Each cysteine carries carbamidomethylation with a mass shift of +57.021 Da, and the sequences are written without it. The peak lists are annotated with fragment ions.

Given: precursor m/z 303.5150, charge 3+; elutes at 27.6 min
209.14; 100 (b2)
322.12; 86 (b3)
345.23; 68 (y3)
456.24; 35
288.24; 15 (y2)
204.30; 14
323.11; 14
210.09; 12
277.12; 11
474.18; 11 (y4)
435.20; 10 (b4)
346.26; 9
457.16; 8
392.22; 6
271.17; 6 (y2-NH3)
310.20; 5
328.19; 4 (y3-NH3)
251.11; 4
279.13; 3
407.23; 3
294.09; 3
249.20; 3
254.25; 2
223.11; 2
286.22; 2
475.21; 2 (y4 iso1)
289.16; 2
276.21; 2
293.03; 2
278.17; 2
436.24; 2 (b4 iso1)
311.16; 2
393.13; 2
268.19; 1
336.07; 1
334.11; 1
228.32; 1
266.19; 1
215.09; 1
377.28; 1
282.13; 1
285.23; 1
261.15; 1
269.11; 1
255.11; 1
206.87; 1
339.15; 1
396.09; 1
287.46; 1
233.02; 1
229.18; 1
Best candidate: AHILEGLR (high)
Molecular formula: C40H69N13O11; Monoisotopic mass: 907.5240 Da; Matched intensity: 64%; Source protein: DNA gyrase subunit A (gyrA, P05653); Location: 377-384; Neutral mass: 907.523 Da; Residues whose order the peaks leave open: A1-H2, L7-R8

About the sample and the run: Species sampled: Bacillus subtilis subsp. subtilis NCIB 3610 = ATCC 6051 = DSM 10. Sample conditions: strain: NCIB 3610; material: pellicle biofilm cells; time: 28 h. Protease: trypsin. Fragment ions were generated by HCD. Low-resolution MS/MS; allow 0.5 m/z on fragment masses.